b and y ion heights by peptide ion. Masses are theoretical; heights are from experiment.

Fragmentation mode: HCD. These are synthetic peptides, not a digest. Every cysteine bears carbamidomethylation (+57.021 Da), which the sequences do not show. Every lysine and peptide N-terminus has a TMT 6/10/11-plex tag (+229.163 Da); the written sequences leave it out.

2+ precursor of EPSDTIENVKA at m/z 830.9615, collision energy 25
[359.213,999] = b1, [447.313,170] = y2, [456.266,20] = b2, [543.298,30] = b3
[546.381,50] = y3, [651.859,230] = y10++, [658.325,519] = b4, [660.424,140] = y4
[759.372,50] = b5, [786.438,579] = b10++, [789.467,110] = y5, [872.456,40] = b6
[902.551,50] = y6, [1001.499,90] = b7, [1003.599,350] = y7, [1115.542,30] = b8
[1214.610,70] = b9, [1302.710,500] = y10

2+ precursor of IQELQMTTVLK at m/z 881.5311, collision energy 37
[343.254,609] = b1, [376.276,999] = y1, [471.313,460] = b2, [489.360,649] = y2
[588.428,230] = y3, [600.355,709] = b3, [689.476,280] = y4, [713.440,440] = b4
[790.524,310] = y5, [841.498,629] = b5, [921.564,250] = y6, [972.539,250] = b6
[1049.623,230] = y7, [1073.586,180] = b7, [1162.707,140] = y8, [1174.634,170] = b8
[1273.702,130] = b9, [1291.749,110] = y9, [1386.786,120] = b10, [1419.808,150] = y10

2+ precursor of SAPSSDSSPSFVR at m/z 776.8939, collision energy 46
[175.119,799] = y1, [274.187,110] = y2, [317.202,999] = b1, [388.239,599] = b2
[421.256,70] = y3, [485.292,30] = b3, [508.288,20] = y4, [572.324,140] = b4
[605.341,200] = y5, [659.356,90] = b5, [692.373,60] = y6, [774.383,350] = b6
[779.405,529] = y7, [861.415,120] = b7, [894.432,40] = y8, [948.447,120] = b8
[981.464,40] = y9, [1068.496,60] = y10, [1132.532,20] = b10, [1165.548,90] = y11
[1236.585,20] = y12

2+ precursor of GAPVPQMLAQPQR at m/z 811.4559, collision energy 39
[175.119,280] = y1, [287.192,559] = b1, [358.229,999] = b2, [400.230,330] = y3
[455.282,270] = b3, [528.289,70] = y4, [534.785,80] = y9++, [554.350,929] = b4
[599.326,120] = y5, [712.410,100] = y6, [779.461,240] = b6, [843.451,190] = y7
[910.502,180] = b7, [971.509,80] = y8, [1023.586,110] = b8, [1068.562,889] = y9
[1094.623,100] = b9, [1167.630,60] = y10, [1222.682,130] = b10, [1264.683,759] = y11
[1335.720,110] = y12

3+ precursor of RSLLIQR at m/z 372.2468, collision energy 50
[175.119,999] = y1, [193.639,739] = b1++, [237.155,490] = b2++, [293.697,100] = b3++
[303.178,300] = y2, [350.239,20] = b4++, [386.271,100] = b1, [416.262,220] = y3
[473.303,80] = b2, [529.346,100] = y4, [586.387,90] = b3, [642.430,20] = y5
[699.471,20] = b4, [729.462,30] = y6

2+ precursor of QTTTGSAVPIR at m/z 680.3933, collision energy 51
[175.119,999] = y1, [288.203,50] = y2, [358.229,589] = b1, [385.256,360] = y3
[459.276,250] = b2, [484.324,60] = y4, [555.361,50] = y5, [560.324,210] = b3
[642.393,20] = y6, [661.372,150] = b4, [699.415,60] = y7, [718.393,310] = b5
[800.462,40] = y8, [805.425,370] = b6, [876.462,90] = b7, [901.510,20] = y9
[1002.558,20] = y10

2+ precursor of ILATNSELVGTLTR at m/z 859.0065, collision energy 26
[175.119,210] = y1, [276.167,40] = y2, [343.254,999] = b1, [389.251,50] = y3
[456.338,579] = b2, [490.298,40] = y4, [527.375,400] = b3, [547.320,210] = y5
[628.423,150] = b4, [646.388,80] = y6, [687.883,10] = y13++, [742.466,110] = b5
[759.472,220] = y7, [829.498,70] = b6, [888.515,60] = y8, [958.541,210] = b7
[975.547,110] = y9, [1071.625,140] = b8, [1089.590,140] = y10, [1170.693,200] = b9
[1190.638,280] = y11, [1227.715,30] = b10, [1261.675,350] = y12, [1328.762,40] = b11
[1374.759,599] = y13, [1441.846,30] = b12, [1542.894,60] = b13

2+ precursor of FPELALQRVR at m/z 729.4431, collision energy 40
[175.119,320] = y1, [274.187,120] = y2, [371.738,10] = y6++, [377.239,999] = b1
[428.280,60] = y7++, [430.288,70] = y3, [474.291,30] = b2, [492.801,10] = y8++
[541.327,320] = y9++, [592.853,120] = b8++, [603.334,280] = b3, [642.387,20] = b9++
[671.431,50] = y5, [716.418,200] = b4, [742.468,50] = y6, [787.455,340] = b5
[855.552,140] = y7, [900.539,140] = b6, [984.595,40] = y8, [1028.598,100] = b7
[1081.648,569] = y9, [1184.699,30] = b8

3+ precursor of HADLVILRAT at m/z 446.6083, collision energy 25
[120.066,10] = y1, [184.118,20] = b1++, [219.637,20] = b2++, [277.150,659] = b3++
[287.190,130] = y5++, [333.692,759] = b4++, [336.724,40] = y6++, [347.204,90] = y3
[367.229,80] = b1, [383.226,190] = b5++, [438.266,30] = b2, [439.768,20] = b6++
[460.288,559] = y4, [553.293,400] = b3, [573.372,999] = y5, [609.880,10] = b9++
[666.377,440] = b4, [672.440,240] = y6, [765.446,160] = b5, [785.524,40] = y7
[900.551,10] = y8

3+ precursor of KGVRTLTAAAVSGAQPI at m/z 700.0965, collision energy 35
[132.102,40] = y1, [229.155,999] = y2, [607.903,20] = b7++, [643.421,50] = b8++
[678.940,230] = b9++, [714.459,669] = b10++, [763.993,260] = b11++, [807.509,170] = b12++
[836.020,360] = b13++, [871.538,360] = b14++, [935.567,330] = b15++, [1427.910,20] = b10